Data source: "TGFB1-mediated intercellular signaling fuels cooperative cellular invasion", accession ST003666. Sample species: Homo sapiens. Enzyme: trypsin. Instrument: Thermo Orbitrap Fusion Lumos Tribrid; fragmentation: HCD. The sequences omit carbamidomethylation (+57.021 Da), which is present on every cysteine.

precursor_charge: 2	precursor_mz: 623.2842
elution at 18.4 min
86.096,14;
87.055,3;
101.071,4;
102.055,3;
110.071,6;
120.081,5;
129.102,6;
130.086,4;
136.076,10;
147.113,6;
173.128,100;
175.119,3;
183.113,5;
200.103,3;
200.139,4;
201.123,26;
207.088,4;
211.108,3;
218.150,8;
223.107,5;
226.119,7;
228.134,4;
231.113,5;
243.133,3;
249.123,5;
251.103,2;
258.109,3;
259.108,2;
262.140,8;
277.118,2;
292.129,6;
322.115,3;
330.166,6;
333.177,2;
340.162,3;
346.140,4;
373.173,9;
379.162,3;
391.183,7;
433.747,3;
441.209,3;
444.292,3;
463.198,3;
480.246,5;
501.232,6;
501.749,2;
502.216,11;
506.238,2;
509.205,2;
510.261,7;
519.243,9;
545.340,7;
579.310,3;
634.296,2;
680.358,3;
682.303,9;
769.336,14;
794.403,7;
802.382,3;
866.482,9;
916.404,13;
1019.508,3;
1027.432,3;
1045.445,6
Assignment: SLEFSYQEDK - firm, 99%
PTMs: none
Molecular formula: C55H80N12O21
Calculated monoisotopic mass: 1244.5561 Da
Error: -1.8 ppm
Intensity explained: 71%
Bond coverage: 8 of 9
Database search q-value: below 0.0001
Protein match: Peroxidasin homolog (PXDN, Q92626)
Location: 1337-1346
Measured neutral mass: 1244.554 Da
Order taken from the database: S1-L2
Peak identities:
  86.096 immonium L/I
  101.071 immonium Q
  102.055 immonium E
  120.081 immonium F
  129.102 y1-H2O
  130.086 y1-NH3
  136.076 immonium Y
  147.113 y1
  173.128 a2
  183.113 b2-H2O
  201.123 b2
  223.107 internal SY-CO
  243.133 internal LE
  249.123 internal EF-CO
  251.103 internal SY
  258.109 internal QE
  259.108 internal EF-H2O
  262.140 y2
  277.118 internal EF
  292.129 internal YQ
  330.166 b3
  373.173 y3-H2O
  379.162 internal SYQ
  391.183 y3
  501.232 y4-H2O
  502.216 y4-NH3
  519.243 y4
  682.303 y5
  769.336 y6
  916.404 y7
  1027.432 y8-H2O
  1045.445 y8